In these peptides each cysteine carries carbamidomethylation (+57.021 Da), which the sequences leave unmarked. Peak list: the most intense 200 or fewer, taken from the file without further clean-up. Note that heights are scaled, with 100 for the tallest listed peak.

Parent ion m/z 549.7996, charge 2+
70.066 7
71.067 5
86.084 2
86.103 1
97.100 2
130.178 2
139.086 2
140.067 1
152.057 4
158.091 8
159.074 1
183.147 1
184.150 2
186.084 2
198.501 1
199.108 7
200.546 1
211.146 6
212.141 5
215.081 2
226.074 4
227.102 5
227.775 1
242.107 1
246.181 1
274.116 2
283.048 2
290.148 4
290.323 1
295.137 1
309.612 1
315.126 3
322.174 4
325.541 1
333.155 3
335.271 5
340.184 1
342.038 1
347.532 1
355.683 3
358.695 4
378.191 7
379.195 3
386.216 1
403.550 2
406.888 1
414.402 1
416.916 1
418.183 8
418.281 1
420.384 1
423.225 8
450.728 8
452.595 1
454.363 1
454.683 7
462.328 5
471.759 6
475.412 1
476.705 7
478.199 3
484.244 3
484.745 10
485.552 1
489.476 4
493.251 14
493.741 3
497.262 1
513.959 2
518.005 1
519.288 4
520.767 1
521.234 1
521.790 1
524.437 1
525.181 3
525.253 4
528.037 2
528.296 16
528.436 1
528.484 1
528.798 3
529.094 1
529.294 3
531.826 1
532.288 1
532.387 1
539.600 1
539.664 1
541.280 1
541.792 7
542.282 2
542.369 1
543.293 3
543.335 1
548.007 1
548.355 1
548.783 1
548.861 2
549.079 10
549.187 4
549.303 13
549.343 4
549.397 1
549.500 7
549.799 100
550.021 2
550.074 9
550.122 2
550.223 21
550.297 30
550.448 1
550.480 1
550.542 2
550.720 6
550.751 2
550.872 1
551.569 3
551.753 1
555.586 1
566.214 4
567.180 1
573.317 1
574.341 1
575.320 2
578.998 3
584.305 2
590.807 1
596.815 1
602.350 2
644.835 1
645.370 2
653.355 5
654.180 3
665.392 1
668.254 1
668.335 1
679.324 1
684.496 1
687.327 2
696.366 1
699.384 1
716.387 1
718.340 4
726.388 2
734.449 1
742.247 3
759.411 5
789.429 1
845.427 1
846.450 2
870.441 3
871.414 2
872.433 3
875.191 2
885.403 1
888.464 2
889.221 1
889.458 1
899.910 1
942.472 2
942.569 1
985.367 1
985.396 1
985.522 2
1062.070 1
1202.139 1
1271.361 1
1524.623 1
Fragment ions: y8(2+) at 493.25, y8-NH3(2+) at 484.75, y1-NH3 at 158.09, immonium P at 70.07, b2 at 211.15, y6 at 759.41, b3-H2O at 322.17, y2 at 290.15, y8-H2O(2+) at 484.24, y7-H2O at 870.44, y8 at 985.52, y7-NH3 at 871.41, y7 at 888.46, y5 at 645.37, prec-NH3(2+) at 541.28, y4 at 574.34, a2 at 183.15, b6 at 696.37, b3 at 340.18
Sequence: LPENAK[Carbamyl]IDR
Confidence in the match: 0.90
Alternative assignments: nothing close
Mass error: +1.6 ppm | Explained intensity: 13% | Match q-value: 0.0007 | From protein: SHSP domain-containing protein (L484_006034, W9QP55) | Residues the ladder does not order: D8-R9

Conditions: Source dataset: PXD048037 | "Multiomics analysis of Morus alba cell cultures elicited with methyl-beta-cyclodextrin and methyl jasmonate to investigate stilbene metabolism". Organism of origin: Morus alba. Experimental condition: material: suspension culture cells; extract: total protein, phenol extraction, tryptic digest. enzyme=trypsin. Fragmentation: CID; instrument: 6550 iFunnel Q-TOF LC/MS.